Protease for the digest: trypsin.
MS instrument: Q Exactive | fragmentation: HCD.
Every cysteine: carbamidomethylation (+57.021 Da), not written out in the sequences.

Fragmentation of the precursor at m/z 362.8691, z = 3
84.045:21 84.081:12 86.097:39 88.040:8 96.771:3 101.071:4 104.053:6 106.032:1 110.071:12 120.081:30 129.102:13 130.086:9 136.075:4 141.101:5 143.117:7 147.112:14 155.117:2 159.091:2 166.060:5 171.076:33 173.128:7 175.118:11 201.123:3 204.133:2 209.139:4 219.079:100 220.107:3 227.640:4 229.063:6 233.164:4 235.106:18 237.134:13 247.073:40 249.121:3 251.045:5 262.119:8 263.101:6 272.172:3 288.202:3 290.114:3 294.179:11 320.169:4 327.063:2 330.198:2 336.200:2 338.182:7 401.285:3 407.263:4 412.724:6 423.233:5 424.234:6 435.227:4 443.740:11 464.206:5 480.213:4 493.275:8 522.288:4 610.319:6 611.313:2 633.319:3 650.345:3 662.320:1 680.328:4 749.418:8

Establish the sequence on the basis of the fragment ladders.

The precursor appears at m/z 362.8691 with charge 3+; its neutral mass is 1085.585 Da.

y ions read from the C-terminal end; the starting point is water plus a proton (19.018):
y1 147.112: +128.094 = K
y2 294.179: +147.067 = F
y3 407.263: +113.084 = L/I
y4 522.288: +115.025 = D
y5 650.345: +128.057 = Q
y6 749.418: +99.073 = V
Last y ion to MH+: 337.17 = a gap (residues unknown)

Start at 1.007 (a proton) and follow the b series from the N-terminus:
b2 201.123: +200.116 = a gap that could be L/I + S, or T + V
b3 338.182: +137.059 = H
b 680.328: +342.146 = a gap (residues unknown)
Beyond the last b ion, up to the whole peptide (MH+, less water): 388.25 = a gap (residues unknown)

So far the sequence reads [gap 200.116]HVQDLFK, with masses in place of the unread parts. Each L may be isoleucine.

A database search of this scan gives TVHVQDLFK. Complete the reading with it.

- TV: calculated 200.116, observed 200.116
Total: 1085.587 Da calculated, 1085.585 Da from the precursor.

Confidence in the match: near certain
Fragment matches: Imm-L/I 86.097, Imm-F 120.081, Imm-Q-NH3 84.045, y1 147.112, y1-H2O 129.102, Imm-K-NH3 84.081, Imm-H 110.071, y2 294.179, y7++ 443.740, y1-NH3 130.086, y8++ 493.275, Imm-D 88.040, y6 749.418, a2 173.128, b3 338.182, y3 407.263, b3-H2O 320.169, Imm-Q 101.071, y7-NH3++ 435.227, b6 680.328, y4 522.288, b2 201.123, y5 650.345, y5-NH3 633.319, int(VHV) 336.200, y3++ 204.133, b6-H2O 662.320